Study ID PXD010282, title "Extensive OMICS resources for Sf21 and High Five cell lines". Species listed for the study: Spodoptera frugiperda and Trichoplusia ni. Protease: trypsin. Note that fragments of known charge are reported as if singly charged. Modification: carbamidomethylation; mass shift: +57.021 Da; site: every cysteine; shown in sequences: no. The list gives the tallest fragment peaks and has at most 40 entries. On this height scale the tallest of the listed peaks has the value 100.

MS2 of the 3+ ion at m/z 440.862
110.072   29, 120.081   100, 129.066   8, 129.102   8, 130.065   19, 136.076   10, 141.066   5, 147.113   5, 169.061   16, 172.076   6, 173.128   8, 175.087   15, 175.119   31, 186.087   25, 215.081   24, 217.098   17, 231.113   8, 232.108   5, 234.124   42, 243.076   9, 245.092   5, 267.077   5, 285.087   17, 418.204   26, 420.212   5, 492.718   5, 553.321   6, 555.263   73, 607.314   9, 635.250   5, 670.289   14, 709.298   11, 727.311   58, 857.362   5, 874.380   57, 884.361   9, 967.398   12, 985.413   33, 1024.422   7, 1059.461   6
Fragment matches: 175.12 [y1], 418.20 [y3], 555.26 [y4], 670.29 [y5], 727.31 [y6], 874.38 [y7], 1059.46 [y9], 709.30 [y6-H2O], 857.36 [y7-NH3], 985.41 [y8-NH3], 492.72 [y8-H2O 2+], 245.09 [b2-NH3], 234.12 [a2], 186.09 [int. GQ], 110.07 [immonium H], 120.08 [immonium F]
Peptide call: NFGQFGDHNER
Confidence: secure, 99%
Theoretical neutral mass: 1319.5643 Da; Bonds covered: 7 of 10; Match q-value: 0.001; Precursor neutral mass: 1319.564 Da